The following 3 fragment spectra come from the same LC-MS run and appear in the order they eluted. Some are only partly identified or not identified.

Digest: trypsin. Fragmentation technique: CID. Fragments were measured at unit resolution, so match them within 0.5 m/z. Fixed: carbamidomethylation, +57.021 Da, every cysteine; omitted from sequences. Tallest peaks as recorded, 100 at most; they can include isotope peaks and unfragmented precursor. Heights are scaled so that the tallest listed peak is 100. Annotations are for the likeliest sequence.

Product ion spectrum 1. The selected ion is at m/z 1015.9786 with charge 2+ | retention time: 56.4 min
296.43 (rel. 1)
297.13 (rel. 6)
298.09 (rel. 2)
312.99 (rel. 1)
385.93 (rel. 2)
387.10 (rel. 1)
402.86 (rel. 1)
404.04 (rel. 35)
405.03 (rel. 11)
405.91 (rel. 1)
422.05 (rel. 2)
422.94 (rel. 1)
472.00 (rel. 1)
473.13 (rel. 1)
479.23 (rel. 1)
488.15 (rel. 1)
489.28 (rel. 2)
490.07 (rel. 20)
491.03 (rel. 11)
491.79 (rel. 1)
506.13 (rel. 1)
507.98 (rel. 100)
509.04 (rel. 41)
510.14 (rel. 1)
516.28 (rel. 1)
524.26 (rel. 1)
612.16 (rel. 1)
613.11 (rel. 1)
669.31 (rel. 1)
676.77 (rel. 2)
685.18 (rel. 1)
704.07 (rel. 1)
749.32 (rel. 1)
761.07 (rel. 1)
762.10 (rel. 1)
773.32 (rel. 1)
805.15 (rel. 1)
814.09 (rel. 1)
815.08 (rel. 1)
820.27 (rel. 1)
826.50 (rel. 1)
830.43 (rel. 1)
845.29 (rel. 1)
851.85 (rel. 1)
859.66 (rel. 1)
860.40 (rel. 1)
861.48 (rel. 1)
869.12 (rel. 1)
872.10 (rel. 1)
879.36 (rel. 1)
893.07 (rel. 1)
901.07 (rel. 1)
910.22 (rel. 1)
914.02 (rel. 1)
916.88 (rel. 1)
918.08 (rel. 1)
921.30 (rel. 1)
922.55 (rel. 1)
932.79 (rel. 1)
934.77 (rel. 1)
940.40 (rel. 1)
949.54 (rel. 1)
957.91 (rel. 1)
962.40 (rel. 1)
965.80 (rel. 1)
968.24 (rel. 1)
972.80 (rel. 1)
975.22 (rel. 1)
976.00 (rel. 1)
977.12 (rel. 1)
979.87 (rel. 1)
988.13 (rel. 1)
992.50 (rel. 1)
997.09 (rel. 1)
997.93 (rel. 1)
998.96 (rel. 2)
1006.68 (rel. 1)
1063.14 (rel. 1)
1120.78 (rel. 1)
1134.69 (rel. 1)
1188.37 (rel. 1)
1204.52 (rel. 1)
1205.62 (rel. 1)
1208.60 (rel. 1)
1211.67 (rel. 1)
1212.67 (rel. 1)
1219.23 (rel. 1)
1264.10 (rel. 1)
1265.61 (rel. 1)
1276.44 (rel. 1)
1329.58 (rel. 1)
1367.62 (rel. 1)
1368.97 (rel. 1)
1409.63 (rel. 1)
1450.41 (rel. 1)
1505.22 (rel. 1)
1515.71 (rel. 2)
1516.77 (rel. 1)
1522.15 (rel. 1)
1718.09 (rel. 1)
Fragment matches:
* 404.04 = y4+
* 1515.71 = y17+
* 405.03 = y4+ isotope
* 1516.77 = y17+ isotope
Best match: AEDTVPAAAAAAATSVDDAEGK
Probability correct: 60%
Precursor neutral mass: 2029.943 Da

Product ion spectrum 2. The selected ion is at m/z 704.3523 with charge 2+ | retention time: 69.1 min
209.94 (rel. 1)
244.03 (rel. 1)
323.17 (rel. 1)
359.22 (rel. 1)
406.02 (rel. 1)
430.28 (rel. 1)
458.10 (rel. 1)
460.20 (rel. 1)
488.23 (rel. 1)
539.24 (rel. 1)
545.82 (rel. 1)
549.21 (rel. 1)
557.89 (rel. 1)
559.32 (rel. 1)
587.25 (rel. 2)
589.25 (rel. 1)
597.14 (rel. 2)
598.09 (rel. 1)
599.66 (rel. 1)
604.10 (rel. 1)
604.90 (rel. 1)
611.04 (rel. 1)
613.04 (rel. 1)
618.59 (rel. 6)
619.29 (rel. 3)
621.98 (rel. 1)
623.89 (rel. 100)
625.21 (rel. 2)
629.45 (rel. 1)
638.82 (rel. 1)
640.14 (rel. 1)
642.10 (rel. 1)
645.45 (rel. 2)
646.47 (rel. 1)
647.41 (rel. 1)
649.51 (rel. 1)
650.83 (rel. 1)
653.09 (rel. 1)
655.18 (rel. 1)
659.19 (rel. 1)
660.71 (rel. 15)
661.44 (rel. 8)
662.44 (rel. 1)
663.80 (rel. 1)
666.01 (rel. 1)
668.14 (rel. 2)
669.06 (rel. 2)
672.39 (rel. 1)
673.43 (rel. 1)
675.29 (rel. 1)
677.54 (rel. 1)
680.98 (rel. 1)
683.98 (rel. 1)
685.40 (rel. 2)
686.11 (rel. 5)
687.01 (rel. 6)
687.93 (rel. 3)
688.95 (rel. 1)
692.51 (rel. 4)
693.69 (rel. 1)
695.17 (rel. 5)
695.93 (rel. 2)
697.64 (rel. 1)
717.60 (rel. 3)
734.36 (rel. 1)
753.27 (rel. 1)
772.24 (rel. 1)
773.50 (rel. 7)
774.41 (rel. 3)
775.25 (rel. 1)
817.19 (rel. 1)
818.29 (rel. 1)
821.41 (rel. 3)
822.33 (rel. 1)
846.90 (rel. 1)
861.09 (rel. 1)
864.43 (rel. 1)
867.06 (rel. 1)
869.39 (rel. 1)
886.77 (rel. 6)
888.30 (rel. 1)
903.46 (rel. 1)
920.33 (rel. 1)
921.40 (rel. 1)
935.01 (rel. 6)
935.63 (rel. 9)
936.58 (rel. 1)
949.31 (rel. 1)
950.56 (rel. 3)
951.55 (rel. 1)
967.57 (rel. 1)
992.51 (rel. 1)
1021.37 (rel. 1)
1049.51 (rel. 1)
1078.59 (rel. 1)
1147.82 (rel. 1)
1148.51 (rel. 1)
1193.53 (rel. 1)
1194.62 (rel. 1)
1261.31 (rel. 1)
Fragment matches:
* 950.56 = y8+
* 717.60 = y6-NH3+
* 951.55 = y8+ isotope
Best match: DVDGAESFVEVLK
Probability correct: 90%
Chemical formula: C62H98N14O23; Share of listed intensity explained: 2%; Precursor neutral mass: 1406.690 Da

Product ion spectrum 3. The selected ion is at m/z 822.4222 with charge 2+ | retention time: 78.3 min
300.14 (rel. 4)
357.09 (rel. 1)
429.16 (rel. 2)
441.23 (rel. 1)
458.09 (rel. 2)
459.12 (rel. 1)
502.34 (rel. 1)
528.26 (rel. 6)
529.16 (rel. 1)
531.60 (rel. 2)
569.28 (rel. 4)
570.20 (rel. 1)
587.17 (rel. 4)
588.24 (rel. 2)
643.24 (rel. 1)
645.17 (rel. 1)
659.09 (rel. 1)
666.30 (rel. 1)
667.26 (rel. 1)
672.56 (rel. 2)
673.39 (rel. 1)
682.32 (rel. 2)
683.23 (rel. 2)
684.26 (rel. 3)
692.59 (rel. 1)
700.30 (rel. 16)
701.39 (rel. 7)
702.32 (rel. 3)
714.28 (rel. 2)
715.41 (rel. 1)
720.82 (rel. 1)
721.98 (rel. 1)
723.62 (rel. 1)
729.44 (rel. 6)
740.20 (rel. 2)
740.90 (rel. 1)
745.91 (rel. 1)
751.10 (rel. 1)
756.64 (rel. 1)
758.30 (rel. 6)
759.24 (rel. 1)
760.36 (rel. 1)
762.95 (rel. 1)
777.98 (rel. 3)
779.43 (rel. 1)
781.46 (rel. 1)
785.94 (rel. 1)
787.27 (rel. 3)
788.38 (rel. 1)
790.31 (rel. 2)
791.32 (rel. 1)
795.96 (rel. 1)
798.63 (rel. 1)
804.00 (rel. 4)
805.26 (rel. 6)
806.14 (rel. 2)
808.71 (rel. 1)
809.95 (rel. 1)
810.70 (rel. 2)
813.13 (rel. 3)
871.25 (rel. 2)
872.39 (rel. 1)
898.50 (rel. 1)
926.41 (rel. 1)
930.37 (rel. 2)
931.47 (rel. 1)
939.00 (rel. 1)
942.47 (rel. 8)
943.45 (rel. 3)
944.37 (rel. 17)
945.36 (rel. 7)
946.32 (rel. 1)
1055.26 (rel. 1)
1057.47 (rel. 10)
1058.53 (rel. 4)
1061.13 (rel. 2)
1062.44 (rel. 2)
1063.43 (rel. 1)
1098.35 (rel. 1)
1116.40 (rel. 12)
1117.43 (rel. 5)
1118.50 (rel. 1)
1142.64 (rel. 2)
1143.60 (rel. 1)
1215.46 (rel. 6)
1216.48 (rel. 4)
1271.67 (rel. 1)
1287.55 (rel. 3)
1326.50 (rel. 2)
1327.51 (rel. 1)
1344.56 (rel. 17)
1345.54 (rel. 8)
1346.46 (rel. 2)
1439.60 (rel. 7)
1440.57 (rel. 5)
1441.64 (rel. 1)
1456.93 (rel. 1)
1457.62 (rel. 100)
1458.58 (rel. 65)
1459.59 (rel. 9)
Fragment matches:
* 942.47 = y8+
* 528.26 = y9++ +L
* 729.44 = y6-NH3+
* 684.26 = b7-H2O+
* 943.45 = y8+ isotope
Best match: DGSLESLPVDELIEK
Probability correct: 90%
Chemical formula: C71H118N16O28; Share of listed intensity explained: 6%; Precursor neutral mass: 1642.830 Da